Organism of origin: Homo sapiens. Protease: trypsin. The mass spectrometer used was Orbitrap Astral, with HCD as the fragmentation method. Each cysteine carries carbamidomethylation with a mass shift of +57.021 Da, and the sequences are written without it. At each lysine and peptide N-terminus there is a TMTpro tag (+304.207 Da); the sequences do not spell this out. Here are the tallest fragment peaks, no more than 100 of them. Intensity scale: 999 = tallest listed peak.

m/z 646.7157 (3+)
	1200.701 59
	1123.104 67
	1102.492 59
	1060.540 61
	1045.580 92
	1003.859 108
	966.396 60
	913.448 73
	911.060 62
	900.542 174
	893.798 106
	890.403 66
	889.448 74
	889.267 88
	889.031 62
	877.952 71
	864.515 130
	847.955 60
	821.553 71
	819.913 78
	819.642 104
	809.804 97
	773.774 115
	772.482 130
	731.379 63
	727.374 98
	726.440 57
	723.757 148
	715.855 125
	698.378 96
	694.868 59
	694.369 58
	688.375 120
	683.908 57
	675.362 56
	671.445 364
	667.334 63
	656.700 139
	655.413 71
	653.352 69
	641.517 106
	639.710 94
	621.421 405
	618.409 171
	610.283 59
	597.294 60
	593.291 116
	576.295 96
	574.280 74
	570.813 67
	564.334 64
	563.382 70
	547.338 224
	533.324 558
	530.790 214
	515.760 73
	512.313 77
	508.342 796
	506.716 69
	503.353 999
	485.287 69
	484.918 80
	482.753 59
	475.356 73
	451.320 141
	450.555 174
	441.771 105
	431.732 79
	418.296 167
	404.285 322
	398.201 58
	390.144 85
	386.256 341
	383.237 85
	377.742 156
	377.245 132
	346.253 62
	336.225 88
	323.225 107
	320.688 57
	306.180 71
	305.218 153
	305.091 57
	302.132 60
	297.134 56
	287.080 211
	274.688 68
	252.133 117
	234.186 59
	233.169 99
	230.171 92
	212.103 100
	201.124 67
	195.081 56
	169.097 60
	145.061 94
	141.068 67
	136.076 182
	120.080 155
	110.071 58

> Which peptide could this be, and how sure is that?
VVPATQCGSLIGK [confident]

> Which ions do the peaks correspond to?
287.080 is int. CGS-18; 305.091 is int. CGS; 390.144 is int. TQC; 398.201 is int. PATQ; 404.285 is b1; 451.320 is y1; 475.356 is a2; 503.353 is b2; 508.342 is y2; 621.421 is y3; 671.445 is b4; 772.482 is b5; 821.553 is y5; 900.542 is b6

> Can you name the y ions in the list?
y1, y2, y3 and y5.

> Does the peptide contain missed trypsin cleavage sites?
No, none.

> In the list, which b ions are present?
b1, b2, b4, b5 and b6.